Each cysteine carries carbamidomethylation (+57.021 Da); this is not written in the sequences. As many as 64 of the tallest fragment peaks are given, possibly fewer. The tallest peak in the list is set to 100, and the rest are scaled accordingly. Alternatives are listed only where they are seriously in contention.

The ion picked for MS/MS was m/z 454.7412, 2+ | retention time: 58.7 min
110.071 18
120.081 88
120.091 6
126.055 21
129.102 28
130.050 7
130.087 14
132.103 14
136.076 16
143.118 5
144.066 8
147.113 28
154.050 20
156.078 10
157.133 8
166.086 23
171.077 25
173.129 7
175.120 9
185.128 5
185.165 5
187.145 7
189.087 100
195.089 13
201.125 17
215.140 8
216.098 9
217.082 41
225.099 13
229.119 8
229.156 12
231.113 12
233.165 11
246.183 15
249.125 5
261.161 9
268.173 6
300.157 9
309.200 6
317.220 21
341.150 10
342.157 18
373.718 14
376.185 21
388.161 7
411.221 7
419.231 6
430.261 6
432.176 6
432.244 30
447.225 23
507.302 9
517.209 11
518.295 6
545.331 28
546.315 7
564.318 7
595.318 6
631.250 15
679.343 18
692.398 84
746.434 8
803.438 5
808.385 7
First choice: SEFLDAVK [0.99]
Mods: none
Elemental formula: C41H65N9O14
Precursor error: +3.0 ppm
Intensity explained: 57%
Cleavages seen: 7 of 7
Taxon: Danio rerio
Cleavage: one end was not made by the enzyme
Order taken from the database: none
Annotated peaks: Imm-F (120.081) | y1-H2O (129.102) | y1-NH3 (130.087) | y1 (147.113) | a2 (189.087) | internal LD-CO (201.125) | b2 (217.082) | internal LD (229.119) | y2-NH3 (229.156) | internal FL-CO (233.165) | y2 (246.183) | internal FL (261.161) | internal LDA (300.157) | y3 (317.220) | internal FLD (376.185) | y7++ (411.221) | y4 (432.244) | internal FLDA (447.225) | y5 (545.331) | y6 (692.398) | y7-H2O (803.438)

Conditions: The sample comes from Danio rerio. Sample conditions: material: gut; genotype: wild type. Proteolysis: trypsin. Acquired on Orbitrap Exploris 480 with HCD.